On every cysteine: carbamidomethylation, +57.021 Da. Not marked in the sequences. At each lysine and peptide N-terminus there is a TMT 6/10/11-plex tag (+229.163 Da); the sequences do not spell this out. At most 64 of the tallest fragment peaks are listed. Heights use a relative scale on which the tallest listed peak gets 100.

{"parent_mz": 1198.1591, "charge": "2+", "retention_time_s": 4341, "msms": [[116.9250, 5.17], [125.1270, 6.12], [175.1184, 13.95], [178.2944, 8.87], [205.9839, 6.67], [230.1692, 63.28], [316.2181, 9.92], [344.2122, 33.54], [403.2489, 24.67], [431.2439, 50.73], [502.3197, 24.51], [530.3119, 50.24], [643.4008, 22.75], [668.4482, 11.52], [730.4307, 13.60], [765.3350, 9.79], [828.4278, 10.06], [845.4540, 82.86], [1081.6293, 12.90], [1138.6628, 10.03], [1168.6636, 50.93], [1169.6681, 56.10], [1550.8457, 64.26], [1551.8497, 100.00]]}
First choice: NSVLSDPGLDSPQTSPVILAR (confident, 99%)
Modified residues: only the fixed ones | Formula: C101[13C]4H176N27[15N]O35 | Calculated mass: 2394.2957 Da | Protein: Rho guanine nucleotide exchange factor 11 (Arhgef11, Q68FM7) | Protein positions: 281-301 | Taxon: Mus musculus | Order not shown by the fragments: P7-D10, P12-S15, P16-A20
Peak assignments: y1 (175.1184) | y6 (668.4482) | y10 (1081.6293) | y11 (1168.6636) | y15 (1550.8457) | b1 (344.2122) | b2 (431.2439) | b3 (530.3119) | b4 (643.4008) | b5 (730.4307) | b6 (845.4540) | b6-NH3 (828.4278) | a1 (316.2181) | a2 (403.2489) | a3 (502.3197) | cleaved tag (230.1692) | y11 isotope (1169.6681) | y15 isotope (1551.8497)

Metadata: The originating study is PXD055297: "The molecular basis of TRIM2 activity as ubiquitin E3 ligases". Species in the dataset: Homo sapiens and Mus musculus. The sample: method: TMT isobaric labelling, high pH reversed-phase fractionation, nanoLC-MS/MS DDA; fraction: fraction 10. Enzyme used for proteolysis: trypsin. Which fragmentation method? HCD.